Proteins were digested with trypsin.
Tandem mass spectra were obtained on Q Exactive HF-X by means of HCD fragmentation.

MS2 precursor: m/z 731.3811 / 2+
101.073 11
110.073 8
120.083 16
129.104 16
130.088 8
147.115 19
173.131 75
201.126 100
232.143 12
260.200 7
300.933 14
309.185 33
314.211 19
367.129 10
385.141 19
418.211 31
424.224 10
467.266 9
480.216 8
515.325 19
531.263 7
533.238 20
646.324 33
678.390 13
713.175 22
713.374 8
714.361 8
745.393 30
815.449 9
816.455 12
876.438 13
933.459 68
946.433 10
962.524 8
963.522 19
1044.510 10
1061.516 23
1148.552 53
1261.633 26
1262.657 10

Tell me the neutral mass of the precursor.
1460.748 Da, where the mass equals 2 times (m/z − 1.00728).

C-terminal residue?
Arginine [R].

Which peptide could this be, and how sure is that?
TVLSQGMVLDGEGR
Chance of being right: 99%

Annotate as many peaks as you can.
imm. Q at 101.073, a2+ at 173.131, b2+ at 201.126, y2+ at 232.143, b3+ at 314.211, y4+ at 418.211, y10++ at 531.263, y5+ at 533.238, y6+ at 646.324, y7+ at 745.393, y8+ at 876.438, y9+ at 933.459, y10+ at 1061.516, y11+ at 1148.552, y12+ at 1261.633

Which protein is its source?
Isoleucine--tRNA ligase (ileS, A0AAW8R899, Carnobacterium divergens), residues 579 to 592 (shared; other genes: 1).

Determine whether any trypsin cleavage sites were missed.
Zero.

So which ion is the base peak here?
The identity of the m/z 201.126 peak is b2+: the first 2 residues (TV), charge 1+.